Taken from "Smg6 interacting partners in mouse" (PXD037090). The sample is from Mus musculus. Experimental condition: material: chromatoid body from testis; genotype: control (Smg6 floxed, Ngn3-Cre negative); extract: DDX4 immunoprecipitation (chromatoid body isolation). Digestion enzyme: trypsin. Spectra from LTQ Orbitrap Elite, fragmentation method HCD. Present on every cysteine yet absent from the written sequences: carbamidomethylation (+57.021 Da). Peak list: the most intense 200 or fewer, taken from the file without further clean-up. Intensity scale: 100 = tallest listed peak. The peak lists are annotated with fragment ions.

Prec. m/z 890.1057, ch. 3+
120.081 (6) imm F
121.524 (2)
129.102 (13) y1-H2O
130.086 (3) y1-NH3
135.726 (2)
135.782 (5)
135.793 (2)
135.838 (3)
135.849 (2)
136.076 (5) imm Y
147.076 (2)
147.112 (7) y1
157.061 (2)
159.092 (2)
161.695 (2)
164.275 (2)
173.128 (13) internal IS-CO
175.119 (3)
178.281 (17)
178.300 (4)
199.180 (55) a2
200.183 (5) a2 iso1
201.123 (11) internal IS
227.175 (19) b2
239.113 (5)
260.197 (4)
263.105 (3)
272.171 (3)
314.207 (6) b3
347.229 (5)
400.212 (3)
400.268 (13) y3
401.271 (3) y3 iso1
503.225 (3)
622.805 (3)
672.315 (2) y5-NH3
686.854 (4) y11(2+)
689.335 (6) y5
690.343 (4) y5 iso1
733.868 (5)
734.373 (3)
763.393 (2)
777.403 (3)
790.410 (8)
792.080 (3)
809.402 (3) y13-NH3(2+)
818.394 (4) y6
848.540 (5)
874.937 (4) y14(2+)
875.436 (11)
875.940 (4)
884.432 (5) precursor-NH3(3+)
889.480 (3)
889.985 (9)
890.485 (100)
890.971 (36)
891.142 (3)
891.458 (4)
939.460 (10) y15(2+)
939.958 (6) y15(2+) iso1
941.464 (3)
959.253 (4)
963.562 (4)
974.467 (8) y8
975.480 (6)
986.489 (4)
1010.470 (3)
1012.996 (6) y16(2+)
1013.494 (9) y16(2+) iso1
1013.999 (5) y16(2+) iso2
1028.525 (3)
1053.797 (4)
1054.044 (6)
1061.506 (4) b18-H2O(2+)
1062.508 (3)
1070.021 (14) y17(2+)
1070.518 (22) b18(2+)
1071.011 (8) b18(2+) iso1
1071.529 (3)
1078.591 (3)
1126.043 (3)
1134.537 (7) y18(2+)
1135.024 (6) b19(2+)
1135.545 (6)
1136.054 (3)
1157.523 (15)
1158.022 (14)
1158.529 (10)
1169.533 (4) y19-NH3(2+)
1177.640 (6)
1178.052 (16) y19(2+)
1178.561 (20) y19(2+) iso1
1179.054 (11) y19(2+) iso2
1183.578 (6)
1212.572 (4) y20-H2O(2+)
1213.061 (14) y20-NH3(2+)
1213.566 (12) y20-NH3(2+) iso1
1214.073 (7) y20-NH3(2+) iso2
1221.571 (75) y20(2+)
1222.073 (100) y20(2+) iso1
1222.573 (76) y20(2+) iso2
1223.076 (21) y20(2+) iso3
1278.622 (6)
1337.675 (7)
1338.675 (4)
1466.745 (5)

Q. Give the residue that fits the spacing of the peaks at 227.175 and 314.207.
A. Observed difference: 87.032. Matching residue: serine (S). Residue mass: 87.032.

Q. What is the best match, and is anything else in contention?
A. LISSENFENYVRELGVECEPRK (99%)

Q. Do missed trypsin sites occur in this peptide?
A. 2 missed: after R12 and R21.

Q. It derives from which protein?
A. Fatty acid-binding protein 9 (Fabp9, O08716), residues 11 to 32 (shared; other genes: 1).

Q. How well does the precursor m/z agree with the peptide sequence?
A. Error in ppm: -0.4 (calculated m/z 890.1060).